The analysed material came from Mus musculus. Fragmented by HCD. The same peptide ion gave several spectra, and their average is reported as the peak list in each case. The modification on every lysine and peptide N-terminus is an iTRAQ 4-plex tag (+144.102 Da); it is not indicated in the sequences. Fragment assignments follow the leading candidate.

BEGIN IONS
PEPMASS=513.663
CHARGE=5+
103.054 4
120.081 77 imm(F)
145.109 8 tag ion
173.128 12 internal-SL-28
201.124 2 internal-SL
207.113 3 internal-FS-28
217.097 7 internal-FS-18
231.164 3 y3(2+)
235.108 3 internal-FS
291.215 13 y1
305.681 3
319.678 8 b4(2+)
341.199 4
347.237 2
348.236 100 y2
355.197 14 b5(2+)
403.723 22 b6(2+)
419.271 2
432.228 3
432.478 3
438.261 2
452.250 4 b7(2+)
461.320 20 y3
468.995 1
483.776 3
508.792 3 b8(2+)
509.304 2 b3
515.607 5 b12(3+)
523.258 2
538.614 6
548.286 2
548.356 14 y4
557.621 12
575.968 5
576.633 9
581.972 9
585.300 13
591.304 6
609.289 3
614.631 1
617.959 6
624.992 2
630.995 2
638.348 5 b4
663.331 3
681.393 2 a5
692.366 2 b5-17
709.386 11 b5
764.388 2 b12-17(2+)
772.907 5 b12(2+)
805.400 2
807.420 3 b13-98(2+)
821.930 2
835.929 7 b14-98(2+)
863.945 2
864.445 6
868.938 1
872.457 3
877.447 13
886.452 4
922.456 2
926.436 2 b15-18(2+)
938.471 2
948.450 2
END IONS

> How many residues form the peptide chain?
Peptide length = 20 residues.

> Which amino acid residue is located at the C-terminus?
Lysine [K].

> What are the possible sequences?
* HRAEAPPLQREDS(+79.97)GTFSLGK 0.95

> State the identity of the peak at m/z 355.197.
Identity of m/z 355.197: b5(2+) - the first 5 residues (HRAEA), charge 2+.

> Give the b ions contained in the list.
b3, b4, b5, b6, b7, b8 and b12.